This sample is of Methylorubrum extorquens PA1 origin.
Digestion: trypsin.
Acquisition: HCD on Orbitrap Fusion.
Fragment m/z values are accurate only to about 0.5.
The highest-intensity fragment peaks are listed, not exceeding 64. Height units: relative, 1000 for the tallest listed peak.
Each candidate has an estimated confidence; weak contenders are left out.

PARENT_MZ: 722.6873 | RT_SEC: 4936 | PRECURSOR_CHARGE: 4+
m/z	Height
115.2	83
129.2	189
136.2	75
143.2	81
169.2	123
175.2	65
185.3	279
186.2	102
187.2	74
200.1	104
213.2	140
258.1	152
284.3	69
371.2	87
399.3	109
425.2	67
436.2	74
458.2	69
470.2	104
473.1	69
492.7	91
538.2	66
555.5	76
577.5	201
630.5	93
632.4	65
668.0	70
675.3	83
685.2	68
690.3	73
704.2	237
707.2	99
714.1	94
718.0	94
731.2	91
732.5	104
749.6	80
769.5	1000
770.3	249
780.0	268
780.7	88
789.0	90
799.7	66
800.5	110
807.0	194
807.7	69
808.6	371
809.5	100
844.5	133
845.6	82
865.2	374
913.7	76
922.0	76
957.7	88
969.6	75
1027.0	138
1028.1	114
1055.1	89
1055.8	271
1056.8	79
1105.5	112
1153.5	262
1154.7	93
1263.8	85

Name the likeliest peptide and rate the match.
1. VLADALPVGPLLIGPAKPAHILTPSVTAR	99%

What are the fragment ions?
y23^3 at 769.5, y17^2 at 865.2, y16^2 at 808.6, a2 at 185.3, y15^2 at 780.0, y23^2 at 1153.5, y21^3 at 704.2, y24^3 at 807.0, b2 at 213.2, y20^2 at 1027.0, y8 at 844.5, b4 at 399.3, b5 at 470.2, b15^2 at 714.1, y6 at 630.5, y21^2 at 1055.1, y9 at 957.7, a4 at 371.2, y8+i at 845.6, b16^2 at 749.6, y18^2 at 922.0, b3 at 284.3, y1 at 175.2

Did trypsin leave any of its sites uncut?
Zero.

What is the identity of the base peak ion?
m/z 769.5 is identified as y23^3, representing the last 23 residues (PVGPLLIGPAKPAHILTPSVTAR), charge 3+.

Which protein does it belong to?
NAD-dependent malic enzyme (dme, A0A1S1P810), residues 715 to 743 (shared; other genes: 1).